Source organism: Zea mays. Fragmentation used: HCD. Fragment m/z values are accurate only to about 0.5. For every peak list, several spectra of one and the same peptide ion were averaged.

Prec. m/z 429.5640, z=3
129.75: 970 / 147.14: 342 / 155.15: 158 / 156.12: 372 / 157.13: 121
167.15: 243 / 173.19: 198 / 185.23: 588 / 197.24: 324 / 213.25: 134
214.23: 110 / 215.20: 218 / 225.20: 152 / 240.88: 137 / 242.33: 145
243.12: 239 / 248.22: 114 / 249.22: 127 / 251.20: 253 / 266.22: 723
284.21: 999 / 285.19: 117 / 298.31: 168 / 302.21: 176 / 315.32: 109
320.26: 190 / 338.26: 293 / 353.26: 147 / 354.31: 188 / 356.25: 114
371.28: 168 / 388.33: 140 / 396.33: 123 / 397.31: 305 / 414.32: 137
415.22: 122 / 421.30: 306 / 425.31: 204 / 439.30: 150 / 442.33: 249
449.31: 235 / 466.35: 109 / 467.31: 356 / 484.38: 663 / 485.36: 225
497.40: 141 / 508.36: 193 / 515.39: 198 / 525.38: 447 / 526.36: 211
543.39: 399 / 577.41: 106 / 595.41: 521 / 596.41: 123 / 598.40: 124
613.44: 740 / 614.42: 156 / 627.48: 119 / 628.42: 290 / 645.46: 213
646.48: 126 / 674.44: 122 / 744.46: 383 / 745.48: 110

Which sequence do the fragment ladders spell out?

The 3+ precursor ion, m/z 429.5640, has neutral mass 1285.670 Da.

Start at 19.018 (water plus a proton) and follow the y series from the C-terminus:
y1 147.14: +128.12 = K/Q
y2 284.21: +137.07 = H
y3 397.31: +113.10 = L/I
y4 484.38: +87.07 = S
y5 613.44: +129.06 = E
y6 744.46: +131.02 = M
Subtracting the last y ion from MH+: 542.22 = a gap (residues unknown)

The b series is read from the N-terminus and starts from a proton (1.007):
b2 242.33: +241.32 = a gap that may be K/Q + L/I (this step gives no order)
b3 371.28: +128.95 = E
b4 442.33: +71.05 = A
b5 543.39: +101.06 = T
b6 674.44: +131.05 = M

The steps fix [241.32 Da]EATMESLH(K/Q), where a mass stands for residues that they leave open. Leu and Ile weigh the same, so both are written L.

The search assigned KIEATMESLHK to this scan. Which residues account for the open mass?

241.32 Da is KI, whose residues add up to 241.179.
The whole peptide comes to 1285.670 Da, against 1285.670 measured.

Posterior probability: 0.99
Fragment ions:
  284.21 y2
  613.44 y5
  266.22 y2-18
  484.38 y4
  543.39 b5
  744.46 y6
  147.14 y1
  397.31 y3
  442.33 b4
  485.36 y4 iso1
  425.31 b4-17
  354.31 b3-17
  371.28 b3
  614.42 y5 iso1
  225.20 b2-17
  353.26 b3-18
  242.33 b2
  414.32 a4 or y7-18(2+)
  674.44 b6
  745.48 y6 iso1
  466.35 y4-18